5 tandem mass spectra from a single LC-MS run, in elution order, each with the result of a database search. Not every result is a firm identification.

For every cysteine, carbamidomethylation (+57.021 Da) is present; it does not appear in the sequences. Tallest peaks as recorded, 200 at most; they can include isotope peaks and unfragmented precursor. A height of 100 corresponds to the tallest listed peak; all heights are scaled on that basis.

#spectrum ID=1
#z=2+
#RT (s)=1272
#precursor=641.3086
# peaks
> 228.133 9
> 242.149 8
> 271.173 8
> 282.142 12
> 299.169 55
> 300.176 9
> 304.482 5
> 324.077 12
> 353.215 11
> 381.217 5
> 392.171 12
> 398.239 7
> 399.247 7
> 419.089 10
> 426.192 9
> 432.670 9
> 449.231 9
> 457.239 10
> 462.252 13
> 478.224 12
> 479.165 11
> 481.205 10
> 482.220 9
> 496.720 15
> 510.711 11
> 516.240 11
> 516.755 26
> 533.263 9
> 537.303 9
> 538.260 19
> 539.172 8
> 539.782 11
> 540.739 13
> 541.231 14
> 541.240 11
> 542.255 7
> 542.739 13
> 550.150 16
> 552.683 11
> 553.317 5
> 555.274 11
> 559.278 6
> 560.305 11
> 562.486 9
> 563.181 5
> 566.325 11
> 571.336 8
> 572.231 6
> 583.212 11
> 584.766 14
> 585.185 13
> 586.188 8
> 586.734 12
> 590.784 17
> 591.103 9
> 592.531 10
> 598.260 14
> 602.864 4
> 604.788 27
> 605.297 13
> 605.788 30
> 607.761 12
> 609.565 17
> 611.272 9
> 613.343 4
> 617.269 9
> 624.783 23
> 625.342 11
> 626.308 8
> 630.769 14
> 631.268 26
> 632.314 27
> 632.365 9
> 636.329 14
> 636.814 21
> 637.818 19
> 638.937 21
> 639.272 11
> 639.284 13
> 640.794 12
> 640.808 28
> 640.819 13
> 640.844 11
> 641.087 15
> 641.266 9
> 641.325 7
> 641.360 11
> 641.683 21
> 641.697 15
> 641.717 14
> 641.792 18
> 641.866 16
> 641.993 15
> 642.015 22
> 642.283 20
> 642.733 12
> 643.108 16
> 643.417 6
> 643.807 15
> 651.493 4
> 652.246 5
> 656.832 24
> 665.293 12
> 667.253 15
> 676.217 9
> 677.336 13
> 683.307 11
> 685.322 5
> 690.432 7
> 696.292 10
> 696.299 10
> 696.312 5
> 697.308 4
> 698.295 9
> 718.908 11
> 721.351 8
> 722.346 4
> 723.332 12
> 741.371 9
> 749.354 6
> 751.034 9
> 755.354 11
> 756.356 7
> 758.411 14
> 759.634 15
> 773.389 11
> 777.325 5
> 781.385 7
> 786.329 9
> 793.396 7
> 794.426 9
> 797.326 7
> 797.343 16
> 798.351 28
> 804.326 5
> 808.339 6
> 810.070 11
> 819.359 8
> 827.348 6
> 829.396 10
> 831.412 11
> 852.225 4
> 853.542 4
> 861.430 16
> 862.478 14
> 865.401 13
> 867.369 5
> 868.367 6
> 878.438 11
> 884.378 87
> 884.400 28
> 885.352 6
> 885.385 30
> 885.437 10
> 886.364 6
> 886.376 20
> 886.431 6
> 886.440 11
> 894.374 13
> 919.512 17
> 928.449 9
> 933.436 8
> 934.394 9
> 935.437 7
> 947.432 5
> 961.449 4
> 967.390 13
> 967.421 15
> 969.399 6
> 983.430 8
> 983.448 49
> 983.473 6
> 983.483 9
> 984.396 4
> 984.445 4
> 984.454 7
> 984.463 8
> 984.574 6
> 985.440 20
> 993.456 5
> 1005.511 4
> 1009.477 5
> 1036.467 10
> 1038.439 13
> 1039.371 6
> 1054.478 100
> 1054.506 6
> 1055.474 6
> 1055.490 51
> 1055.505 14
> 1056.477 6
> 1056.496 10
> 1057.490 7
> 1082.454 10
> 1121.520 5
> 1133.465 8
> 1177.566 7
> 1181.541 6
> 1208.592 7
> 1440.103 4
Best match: NIAVSTGSACSSK, probability 99%
Mods: only the fixed ones
Mass error: -0.3 ppm
Backbone bonds with an ion: 8 of 12
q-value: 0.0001
Peak identities:
481.205  y4
639.272  y6
696.299  y7
797.343  y8
884.378  y9
983.448  y10
1054.478  y11
228.133  b2
299.169  b3
398.239  b4
961.449  b10
1036.467  y11-H2O
282.142  b3-NH3
381.217  b4-NH3
626.308  b7-NH3
271.173  a3
933.436  a10
697.308  y7 M+1
885.385  y9 M+1
1055.474  y11 M+1
1055.490  y11 M+1
1056.477  y11 M+2
1056.496  y11 M+2
1057.490  y11 M+3

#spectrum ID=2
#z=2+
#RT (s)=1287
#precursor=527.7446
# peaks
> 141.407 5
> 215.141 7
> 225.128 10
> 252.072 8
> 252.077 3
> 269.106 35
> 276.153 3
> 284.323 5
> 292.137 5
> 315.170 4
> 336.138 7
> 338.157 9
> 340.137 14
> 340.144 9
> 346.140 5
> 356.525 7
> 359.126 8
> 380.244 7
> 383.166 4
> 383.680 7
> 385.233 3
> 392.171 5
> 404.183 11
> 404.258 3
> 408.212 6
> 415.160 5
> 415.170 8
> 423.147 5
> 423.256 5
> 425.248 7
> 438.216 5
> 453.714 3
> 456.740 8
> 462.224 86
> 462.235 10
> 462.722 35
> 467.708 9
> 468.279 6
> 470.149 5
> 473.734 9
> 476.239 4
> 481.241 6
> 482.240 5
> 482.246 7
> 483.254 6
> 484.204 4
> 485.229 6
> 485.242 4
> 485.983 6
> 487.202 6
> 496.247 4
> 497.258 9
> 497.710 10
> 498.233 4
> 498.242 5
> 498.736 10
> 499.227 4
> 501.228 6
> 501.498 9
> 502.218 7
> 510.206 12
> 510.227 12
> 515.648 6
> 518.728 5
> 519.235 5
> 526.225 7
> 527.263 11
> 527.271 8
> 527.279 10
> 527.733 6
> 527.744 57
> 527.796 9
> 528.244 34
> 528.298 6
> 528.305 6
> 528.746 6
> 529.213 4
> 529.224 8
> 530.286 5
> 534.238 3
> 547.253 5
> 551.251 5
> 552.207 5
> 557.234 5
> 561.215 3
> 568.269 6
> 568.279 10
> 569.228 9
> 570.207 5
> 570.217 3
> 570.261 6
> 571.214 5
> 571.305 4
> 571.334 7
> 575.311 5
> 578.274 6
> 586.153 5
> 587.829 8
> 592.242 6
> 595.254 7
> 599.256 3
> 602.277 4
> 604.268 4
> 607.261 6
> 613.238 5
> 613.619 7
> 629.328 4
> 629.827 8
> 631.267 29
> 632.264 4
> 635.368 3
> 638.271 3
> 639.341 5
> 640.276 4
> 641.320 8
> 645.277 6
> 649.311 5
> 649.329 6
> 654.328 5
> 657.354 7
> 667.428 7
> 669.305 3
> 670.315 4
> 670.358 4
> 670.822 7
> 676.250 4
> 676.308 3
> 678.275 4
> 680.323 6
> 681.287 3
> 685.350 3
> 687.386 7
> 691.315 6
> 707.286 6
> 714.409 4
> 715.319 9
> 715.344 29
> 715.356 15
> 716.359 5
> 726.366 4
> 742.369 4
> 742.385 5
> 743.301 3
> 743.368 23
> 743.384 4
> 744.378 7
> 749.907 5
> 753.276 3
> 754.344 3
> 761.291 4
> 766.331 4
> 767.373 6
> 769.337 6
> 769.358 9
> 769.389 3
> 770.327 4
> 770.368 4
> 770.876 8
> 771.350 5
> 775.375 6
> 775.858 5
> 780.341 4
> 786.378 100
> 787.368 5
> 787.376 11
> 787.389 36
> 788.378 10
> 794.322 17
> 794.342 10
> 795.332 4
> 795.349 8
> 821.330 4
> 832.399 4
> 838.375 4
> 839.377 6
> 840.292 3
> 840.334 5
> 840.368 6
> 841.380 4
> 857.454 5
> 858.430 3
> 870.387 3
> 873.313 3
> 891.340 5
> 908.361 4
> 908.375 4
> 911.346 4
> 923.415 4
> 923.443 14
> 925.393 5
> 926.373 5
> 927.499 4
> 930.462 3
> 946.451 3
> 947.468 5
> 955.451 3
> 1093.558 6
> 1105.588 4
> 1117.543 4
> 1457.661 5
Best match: MHAFSGYNK, probability 99%
Mods: none
Mass error: +4.2 ppm
Backbone bonds with an ion: 8 of 8
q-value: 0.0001
Peak identities:
481.241  y4
568.269  y5
715.344  y6
786.378  y7
923.443  y8
462.224  y8(2+)
269.106  b2
340.144  b3
631.267  b6
794.322  b7
908.375  b8
551.251  y5-NH3
769.358  y7-NH3
453.714  y8-NH3(2+)
891.340  b8-NH3
766.331  a7
518.728  p-H2O(2+)
519.235  p-NH3(2+)
527.744  p(2+)
462.722  y8(2+) M+1
528.244  p(2+) M+1
528.746  p(2+) M+2
770.368  y7-NH3 M+1
787.376  y7 M+1
788.378  y7 M+2

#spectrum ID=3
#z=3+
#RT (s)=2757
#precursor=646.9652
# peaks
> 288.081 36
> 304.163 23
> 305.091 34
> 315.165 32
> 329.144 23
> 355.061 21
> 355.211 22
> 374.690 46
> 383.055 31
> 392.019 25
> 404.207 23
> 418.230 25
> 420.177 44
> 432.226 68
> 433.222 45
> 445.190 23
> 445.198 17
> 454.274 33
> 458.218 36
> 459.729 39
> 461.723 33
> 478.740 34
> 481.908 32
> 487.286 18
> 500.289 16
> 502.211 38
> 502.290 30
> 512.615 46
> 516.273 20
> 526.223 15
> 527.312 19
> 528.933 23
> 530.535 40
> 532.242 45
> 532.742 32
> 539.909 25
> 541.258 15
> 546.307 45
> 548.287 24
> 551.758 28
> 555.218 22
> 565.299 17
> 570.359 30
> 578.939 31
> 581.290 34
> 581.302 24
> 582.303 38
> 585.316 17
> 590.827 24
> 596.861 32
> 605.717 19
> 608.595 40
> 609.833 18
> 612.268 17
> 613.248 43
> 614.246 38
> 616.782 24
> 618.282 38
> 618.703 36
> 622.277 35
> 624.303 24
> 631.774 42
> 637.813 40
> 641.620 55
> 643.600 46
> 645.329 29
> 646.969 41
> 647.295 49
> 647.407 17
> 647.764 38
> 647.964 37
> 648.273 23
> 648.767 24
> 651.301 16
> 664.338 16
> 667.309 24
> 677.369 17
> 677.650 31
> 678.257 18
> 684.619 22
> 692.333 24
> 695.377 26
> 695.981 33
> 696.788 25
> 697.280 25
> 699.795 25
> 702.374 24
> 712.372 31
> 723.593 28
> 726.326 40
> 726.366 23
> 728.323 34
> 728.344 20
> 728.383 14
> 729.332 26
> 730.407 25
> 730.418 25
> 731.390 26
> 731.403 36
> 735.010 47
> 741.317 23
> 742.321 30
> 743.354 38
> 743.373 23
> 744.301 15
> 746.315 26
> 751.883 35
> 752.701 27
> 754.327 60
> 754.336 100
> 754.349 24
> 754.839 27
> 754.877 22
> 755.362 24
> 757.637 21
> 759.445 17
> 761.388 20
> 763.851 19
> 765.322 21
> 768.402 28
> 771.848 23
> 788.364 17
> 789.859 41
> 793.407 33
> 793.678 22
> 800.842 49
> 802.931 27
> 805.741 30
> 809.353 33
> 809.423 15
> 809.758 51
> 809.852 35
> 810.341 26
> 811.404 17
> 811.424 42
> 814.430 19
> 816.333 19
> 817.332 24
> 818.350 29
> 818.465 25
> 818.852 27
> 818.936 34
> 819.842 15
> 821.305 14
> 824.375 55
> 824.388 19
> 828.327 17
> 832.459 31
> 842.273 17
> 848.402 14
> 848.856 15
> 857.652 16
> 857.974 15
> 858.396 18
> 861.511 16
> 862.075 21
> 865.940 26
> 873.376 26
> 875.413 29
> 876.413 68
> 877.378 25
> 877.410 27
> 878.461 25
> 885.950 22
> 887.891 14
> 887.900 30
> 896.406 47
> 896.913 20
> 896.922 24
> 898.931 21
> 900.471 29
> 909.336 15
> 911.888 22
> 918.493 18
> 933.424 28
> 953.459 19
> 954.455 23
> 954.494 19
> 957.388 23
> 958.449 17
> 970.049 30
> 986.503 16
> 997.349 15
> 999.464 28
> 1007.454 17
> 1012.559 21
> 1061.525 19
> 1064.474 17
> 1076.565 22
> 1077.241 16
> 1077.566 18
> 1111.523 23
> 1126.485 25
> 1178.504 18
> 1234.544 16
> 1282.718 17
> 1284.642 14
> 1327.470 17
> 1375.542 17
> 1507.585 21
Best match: FGVQLTDDGMFM(+15.99)EAHPK, probability 85%
Mods: oxidation on M12
Mass error: +4.4 ppm
Backbone bonds with an ion: 10 of 16
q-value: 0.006
Peak identities:
581.302  y5
728.344  y6
875.413  y7
532.242  y9(2+)
1178.504  y10
754.336  y13(2+)
818.350  y14(2+)
578.939  y15(3+)
896.406  y16(2+)
304.163  b3
432.226  b4
761.388  b7
876.413  b8
933.424  b9
1064.474  b10
809.353  y14-H2O(2+)
887.900  y16-NH3(2+)
743.373  b7-H2O
858.396  b8-H2O
887.891  b16-H2O(2+)
646.969  p(3+)
532.742  y9(2+) M+1
754.839  y13(2+) M+1
809.852  y14-H2O(2+) M+1
818.852  y14(2+) M+1
877.410  b8 M+1
896.913  y16(2+) M+1

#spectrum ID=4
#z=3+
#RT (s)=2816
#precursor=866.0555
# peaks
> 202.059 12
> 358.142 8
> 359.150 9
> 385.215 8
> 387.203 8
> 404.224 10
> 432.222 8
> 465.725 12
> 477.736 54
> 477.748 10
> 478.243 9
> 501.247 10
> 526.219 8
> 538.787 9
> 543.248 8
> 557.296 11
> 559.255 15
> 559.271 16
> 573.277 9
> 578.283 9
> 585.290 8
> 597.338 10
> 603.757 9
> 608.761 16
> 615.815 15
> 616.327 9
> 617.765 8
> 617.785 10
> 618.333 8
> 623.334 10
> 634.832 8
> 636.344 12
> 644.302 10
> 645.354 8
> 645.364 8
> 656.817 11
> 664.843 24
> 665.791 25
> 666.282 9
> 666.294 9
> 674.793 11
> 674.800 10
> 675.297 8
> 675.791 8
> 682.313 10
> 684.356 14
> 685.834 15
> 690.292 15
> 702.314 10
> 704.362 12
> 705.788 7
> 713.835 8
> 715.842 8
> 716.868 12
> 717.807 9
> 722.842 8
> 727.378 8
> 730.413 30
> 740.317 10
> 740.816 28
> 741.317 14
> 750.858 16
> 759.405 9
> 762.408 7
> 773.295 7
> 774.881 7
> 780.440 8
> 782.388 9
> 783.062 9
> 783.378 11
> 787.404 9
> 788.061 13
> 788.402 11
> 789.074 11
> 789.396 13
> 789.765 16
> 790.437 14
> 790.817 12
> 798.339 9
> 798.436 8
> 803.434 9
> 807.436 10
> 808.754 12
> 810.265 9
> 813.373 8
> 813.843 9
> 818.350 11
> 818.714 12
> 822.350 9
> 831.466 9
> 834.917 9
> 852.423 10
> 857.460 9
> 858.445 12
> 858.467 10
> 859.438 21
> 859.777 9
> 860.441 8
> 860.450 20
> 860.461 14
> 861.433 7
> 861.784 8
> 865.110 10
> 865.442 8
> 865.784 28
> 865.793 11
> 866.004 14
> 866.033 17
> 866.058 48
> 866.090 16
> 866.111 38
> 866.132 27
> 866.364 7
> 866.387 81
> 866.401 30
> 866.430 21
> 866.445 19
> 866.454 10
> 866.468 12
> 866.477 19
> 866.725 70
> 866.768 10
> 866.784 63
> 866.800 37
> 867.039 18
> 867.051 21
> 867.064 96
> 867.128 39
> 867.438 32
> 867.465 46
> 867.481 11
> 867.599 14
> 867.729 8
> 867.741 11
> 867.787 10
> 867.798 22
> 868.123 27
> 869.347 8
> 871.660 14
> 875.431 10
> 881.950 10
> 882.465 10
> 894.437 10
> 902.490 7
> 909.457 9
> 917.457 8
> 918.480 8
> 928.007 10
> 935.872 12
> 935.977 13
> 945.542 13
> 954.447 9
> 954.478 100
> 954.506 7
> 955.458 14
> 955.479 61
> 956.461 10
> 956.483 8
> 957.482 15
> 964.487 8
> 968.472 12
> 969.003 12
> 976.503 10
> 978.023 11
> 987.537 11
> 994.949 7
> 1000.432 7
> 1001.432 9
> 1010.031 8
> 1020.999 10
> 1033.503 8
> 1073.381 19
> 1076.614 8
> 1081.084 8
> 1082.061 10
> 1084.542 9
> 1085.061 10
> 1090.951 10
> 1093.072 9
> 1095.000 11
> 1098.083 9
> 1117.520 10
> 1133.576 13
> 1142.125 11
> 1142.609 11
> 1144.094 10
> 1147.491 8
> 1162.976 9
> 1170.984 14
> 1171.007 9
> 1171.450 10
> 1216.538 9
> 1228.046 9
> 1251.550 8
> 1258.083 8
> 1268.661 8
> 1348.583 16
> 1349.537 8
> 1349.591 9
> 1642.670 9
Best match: AAIEGEHYEFSNMYPEMLEHAK, probability 60%
Peak identities:
597.338  y5
954.478  y8
477.736  y8(2+)
1117.520  y9
559.271  y9(2+)
1171.007  y19(2+)
385.215  b4
1000.432  b9
1147.491  b10
617.765  b11(2+)
1348.583  b12
674.793  b12(2+)
740.317  b13(2+)
1642.670  b14
1216.538  b11-H2O
608.761  b11-H2O(2+)
665.791  b12-H2O(2+)
666.282  b12-NH3(2+)
866.058  p(3+)
358.142  internal PEM
666.294  b12-H2O(2+) M+1
675.297  b12(2+) M+1
955.479  y8 M+1
956.483  y8 M+2
1001.432  b9 M+1
1349.591  b12 M+1

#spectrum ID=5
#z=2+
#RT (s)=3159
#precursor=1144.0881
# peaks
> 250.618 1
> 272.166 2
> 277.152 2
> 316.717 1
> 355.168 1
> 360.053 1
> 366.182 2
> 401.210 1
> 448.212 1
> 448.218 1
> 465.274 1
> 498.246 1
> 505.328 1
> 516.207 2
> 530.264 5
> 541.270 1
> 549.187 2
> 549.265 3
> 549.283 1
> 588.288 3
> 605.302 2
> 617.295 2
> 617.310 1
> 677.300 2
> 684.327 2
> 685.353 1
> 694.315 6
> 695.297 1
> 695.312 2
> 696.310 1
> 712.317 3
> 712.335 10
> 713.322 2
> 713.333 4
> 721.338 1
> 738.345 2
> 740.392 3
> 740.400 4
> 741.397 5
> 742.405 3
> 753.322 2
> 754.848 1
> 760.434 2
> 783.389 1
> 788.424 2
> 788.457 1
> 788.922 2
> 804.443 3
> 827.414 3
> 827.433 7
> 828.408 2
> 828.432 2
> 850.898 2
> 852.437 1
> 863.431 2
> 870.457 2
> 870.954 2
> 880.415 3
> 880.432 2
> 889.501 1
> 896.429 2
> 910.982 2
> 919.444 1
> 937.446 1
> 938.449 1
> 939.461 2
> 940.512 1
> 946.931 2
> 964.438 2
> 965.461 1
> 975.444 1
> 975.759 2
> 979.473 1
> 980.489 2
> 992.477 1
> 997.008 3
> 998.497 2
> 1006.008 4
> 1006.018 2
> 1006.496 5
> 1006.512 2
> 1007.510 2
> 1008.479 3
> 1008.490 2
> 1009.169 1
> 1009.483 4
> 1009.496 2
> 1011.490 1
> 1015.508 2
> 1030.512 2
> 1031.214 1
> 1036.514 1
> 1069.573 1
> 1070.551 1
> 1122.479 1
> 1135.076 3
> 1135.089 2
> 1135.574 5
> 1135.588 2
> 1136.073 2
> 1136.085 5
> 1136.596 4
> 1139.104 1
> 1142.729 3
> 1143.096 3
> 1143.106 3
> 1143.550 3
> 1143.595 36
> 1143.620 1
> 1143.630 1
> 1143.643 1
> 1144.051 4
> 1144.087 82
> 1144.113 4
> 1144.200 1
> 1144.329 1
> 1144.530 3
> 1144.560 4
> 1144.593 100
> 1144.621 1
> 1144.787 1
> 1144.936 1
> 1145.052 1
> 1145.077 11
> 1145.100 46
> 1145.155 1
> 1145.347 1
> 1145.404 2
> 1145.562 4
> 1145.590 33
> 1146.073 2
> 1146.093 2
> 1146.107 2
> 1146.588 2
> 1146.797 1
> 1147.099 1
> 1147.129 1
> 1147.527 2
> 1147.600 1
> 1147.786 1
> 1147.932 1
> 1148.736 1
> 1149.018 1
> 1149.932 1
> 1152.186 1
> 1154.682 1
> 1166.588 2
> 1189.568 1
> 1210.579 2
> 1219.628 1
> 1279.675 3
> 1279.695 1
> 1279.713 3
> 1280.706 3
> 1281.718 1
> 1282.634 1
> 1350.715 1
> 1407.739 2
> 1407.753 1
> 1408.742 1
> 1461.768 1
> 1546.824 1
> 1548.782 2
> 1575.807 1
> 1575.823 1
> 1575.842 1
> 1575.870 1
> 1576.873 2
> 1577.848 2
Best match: YLGNTYPAGAPLEISPIEEPR, probability 99%
Mods: none
Mass error: +3.7 ppm
Backbone bonds with an ion: 14 of 20
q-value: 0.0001
Peak identities:
272.166  y2
401.210  y3
530.264  y4
740.392  y6
827.433  y7
940.512  y8
1069.573  y9
1279.695  y11
1350.715  y12
1407.753  y13
1575.823  y15
788.424  y15(2+)
1006.008  y19(2+)
277.152  b2
448.218  b4
549.265  b5
712.335  b6
880.415  b8
937.446  b9
1008.479  b10
1461.768  y14-NH3
997.008  y19-H2O(2+)
694.315  b6-H2O
695.297  b6-NH3
919.444  b9-H2O
980.489  a10
1135.076  p-H2O(2+)
1135.574  p-NH3(2+)
1144.087  p(2+)
695.312  b6-H2O M+1
696.310  b6-H2O M+2
713.333  b6 M+1
788.922  y15(2+) M+1
828.432  y7 M+1
938.449  b9 M+1
1006.512  y19(2+) M+1
1009.483  b10 M+1
1136.073  p-NH3(2+) M+1
1136.085  p-NH3(2+) M+1
1136.596  p-NH3(2+) M+2

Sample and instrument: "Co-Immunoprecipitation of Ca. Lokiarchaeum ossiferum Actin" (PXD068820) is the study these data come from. The sample was obtained from Candidatus Lokiarchaeum ossiferum. Sample conditions: material: formaldehyde-crosslinked cell lysate; treatment: anti-Lokiactin antibody pull-down; extract: immunoprecipitation, on-bead digest. The proteins were cleaved with trypsin. The experiment used timsTOF HT as its mass spectrometer.